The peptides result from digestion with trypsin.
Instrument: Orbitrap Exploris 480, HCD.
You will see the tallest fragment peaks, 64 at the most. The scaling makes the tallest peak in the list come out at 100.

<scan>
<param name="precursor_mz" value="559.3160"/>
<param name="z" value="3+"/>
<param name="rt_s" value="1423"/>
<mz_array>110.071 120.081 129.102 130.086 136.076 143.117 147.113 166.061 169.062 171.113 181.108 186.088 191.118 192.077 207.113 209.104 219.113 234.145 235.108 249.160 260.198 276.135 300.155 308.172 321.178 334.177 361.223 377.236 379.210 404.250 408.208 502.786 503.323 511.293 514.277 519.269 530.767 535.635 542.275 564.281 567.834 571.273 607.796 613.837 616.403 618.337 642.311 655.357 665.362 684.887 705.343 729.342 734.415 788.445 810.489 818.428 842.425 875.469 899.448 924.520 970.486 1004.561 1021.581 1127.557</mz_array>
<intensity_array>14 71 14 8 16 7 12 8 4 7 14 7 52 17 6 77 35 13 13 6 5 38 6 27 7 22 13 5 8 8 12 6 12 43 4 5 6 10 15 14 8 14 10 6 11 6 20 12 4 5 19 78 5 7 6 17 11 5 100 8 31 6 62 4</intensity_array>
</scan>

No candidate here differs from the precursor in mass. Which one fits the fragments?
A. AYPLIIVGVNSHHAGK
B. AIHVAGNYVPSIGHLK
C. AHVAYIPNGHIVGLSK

Candidate C.

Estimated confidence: secure
Peak identities:
y1: 147.113
y2: 234.145
y4: 404.250
y5: 503.323
y6: 616.403
y7^2: 377.236
y8: 810.489
y9: 924.520
y10: 1021.581
y10^2: 511.293
y11^2: 567.834
y13^2: 684.887
y14^2: 734.415
y15^3: 535.635
b2: 209.104
b3: 308.172
b4: 379.210
b5: 542.275
b6: 655.357
b10^2: 530.767
b13^2: 665.362
y1-H2O: 129.102
y1-NH3: 130.086
y10-NH3: 1004.561
y10-NH3^2: 502.786
a2: 181.108
a5: 514.277
int(VAY): 334.177
int(PNGHI): 519.269
int(PNGHIV): 618.337
imm H: 110.071
imm Y: 136.076
Apparently also in the isolation window: FAGLSAYSSSK, charge 2, m/z 559.29; its peaks: b2 219.113, b3 276.135, y3 321.178, y4 408.208, y5 571.273, y6 642.311, y7 729.342, y8 842.425, y9 899.448, y10 970.486